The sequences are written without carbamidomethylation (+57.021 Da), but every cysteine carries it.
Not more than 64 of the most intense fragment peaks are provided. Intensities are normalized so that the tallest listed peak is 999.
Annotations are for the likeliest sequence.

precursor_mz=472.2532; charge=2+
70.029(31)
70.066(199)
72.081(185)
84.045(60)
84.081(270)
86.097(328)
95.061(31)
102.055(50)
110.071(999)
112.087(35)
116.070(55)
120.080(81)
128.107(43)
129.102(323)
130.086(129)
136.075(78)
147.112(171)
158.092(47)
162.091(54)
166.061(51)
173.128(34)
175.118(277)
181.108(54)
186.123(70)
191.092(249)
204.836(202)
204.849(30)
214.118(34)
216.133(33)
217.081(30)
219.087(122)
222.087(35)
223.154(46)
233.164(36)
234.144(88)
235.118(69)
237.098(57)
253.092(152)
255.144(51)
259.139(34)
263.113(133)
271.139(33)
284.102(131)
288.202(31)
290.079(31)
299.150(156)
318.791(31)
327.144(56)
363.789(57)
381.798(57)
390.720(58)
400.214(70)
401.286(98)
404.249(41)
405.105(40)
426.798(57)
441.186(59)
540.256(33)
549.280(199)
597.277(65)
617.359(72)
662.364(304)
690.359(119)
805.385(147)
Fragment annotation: {"y1": 147.112, "y2": 234.144, "y4": 404.249, "y6": 617.359, "b2": 327.144, "b3": 441.186, "b4": 540.256, "b5": 597.277, "y1-H2O": 129.102, "y1-NH3": 130.086, "y2-H2O": 216.133, "a1": 162.091, "a2": 299.150, "internal NVG": 271.139, "V immonium": 72.081, "K-NH3 immonium": 84.081, "L/I immonium": 86.097, "H immonium": 110.071, "Y immonium": 136.075}
Suggested sequence: (+26)-YHNVGLSK - likely
Observed mass: 942.492 Da

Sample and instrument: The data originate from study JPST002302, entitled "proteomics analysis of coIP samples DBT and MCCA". Derived from Mus musculus. Proteins were subjected to digestion with trypsin. Setup: Q Exactive, HCD.